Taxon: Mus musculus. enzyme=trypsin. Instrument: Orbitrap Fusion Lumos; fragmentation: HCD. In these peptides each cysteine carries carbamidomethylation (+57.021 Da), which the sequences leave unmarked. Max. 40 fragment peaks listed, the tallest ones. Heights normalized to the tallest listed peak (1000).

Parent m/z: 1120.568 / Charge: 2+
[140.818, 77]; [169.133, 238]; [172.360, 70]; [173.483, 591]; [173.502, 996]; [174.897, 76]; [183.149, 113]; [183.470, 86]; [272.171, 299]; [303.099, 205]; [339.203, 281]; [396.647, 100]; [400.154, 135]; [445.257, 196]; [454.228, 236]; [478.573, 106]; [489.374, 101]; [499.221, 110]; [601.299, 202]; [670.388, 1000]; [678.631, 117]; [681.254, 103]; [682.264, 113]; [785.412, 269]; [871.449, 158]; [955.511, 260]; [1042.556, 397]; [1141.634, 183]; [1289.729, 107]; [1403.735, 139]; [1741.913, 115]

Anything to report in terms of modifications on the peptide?
Yes, it has acetylation on the N-terminus.

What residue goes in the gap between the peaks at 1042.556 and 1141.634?
The gap equals 99.078 and corresponds to valine (V), which has a residue mass of 99.068.

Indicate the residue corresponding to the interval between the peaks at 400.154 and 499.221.
The spacing comes out at 99.067. That corresponds to valine (V), residue mass 99.068.

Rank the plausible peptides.
1. (+42.01)-MEPVPLQDFVSGLDPTSLPR | 0.99

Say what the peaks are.
670.388 y6 | 1042.556 y10 | 272.171 y2 | 339.203 int PLQ | 785.412 y7 | 955.511 y9 | 454.228 int PLQD | 303.099 b2 | 601.299 int PLQDF | 1141.634 y11 | 871.449 y16++ | 1403.735 y13 | 400.154 b3 | 1741.913 y16 | 499.221 b4

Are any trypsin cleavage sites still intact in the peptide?
There are none.